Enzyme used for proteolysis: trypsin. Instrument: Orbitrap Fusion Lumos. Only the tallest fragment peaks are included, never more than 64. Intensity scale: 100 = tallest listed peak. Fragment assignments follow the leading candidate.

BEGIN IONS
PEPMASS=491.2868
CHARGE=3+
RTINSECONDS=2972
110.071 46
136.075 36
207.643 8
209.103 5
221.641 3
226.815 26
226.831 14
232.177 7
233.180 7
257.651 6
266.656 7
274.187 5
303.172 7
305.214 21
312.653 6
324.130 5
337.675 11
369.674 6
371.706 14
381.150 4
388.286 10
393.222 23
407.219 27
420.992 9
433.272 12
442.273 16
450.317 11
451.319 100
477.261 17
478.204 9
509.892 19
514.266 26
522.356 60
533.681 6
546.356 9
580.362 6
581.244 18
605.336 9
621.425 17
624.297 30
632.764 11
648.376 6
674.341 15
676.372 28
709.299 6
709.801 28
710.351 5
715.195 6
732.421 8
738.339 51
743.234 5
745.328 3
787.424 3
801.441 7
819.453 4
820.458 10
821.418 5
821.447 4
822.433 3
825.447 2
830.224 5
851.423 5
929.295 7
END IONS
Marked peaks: whole tag 305.214; y_1 451.319; b_2 477.261; y_2 522.356; y_3 621.425; b_3 624.297; b_4-CH4SO 674.341; b_4 738.339; b_5-CH4SO 787.424; b_5 851.423
Ranking:
1) [TMTpro]-DGM[Oxidation]NLVAK[TMTpro] 0.99
Formula: C51[13C]14H112N12[15N]4O19S
Monoisotopic mass: 1470.8361 Da
Precursor mass error: +1.6 ppm
Share of listed intensity explained: 35%
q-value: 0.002
Residues whose order the peaks leave open: D1-G2